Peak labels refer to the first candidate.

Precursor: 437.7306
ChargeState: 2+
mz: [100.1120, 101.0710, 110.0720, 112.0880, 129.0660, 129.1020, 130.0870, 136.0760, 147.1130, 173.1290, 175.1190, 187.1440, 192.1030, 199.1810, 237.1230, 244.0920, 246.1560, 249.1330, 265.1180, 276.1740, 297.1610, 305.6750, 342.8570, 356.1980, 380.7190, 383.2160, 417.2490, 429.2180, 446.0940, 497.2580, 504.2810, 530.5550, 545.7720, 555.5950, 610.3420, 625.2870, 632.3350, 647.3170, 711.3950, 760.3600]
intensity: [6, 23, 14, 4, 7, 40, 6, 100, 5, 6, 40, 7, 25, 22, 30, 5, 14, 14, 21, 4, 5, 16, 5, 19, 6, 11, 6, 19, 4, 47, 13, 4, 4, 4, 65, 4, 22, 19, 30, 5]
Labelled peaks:
y1 +R	175.1190
y2 +A	246.1560
y3 +H	383.2160
y4 +N	497.2580
y4(2+)	249.1330
y5 +I	610.3420
y5(2+)	305.6750
y6 +T	711.3950
y6(2+)	356.1980
b2 +YT	265.1180
y5-NH3(2+)	297.1610
a2	237.1230
p-NH3(2+)	429.2180
Imm-H	110.0720
Imm-R-NH3	112.0880
Imm-Y	136.0760
Peptide matches: {"YTINHAR": "99%"}
Chemical formula: C38H59N13O11 | Calculated mass: 873.4457 Da | Mass error: +1.1 ppm | Matched intensity: 64% | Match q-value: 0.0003 | Observed mass: 873.447 Da | Residues whose order the peaks leave open: none

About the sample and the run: Enzyme used for proteolysis: trypsin. The spectra were recorded on Q Exactive.